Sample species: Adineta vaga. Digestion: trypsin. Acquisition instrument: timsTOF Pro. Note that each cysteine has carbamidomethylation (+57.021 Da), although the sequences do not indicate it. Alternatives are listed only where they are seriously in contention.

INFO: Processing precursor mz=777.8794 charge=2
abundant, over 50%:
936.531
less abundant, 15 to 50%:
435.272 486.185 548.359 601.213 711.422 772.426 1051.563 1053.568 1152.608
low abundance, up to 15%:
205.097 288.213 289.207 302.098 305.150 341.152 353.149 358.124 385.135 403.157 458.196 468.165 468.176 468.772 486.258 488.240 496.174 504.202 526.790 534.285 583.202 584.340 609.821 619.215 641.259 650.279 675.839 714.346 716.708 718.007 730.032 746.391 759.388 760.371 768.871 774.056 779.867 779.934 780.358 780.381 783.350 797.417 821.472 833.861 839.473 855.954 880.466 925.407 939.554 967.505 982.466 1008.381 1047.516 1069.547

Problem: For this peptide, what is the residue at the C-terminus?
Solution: That is arginine (R).

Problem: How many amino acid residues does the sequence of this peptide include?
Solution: The peptide has 13 residues.

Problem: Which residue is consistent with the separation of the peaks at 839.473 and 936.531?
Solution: Delta = 97.058; match: proline (P) (residue mass 97.053).

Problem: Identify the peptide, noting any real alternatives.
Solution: DADTTDPQYIFLR (confident, 99%)

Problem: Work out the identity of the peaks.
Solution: b3 at 302.098 | b4-18 at 385.135 | y3 at 435.272 | y7(2+) at 468.772 | b5-18 at 486.185 | b5 at 504.202 | y4 at 548.359 | b6-18 at 601.213 | b6 at 619.215 | y11-18(2+) at 675.839 | y5 at 711.422 | p-18(2+) at 768.871 | y6 at 839.473 | y7 at 936.531 | y8 at 1051.563 | y9 at 1152.608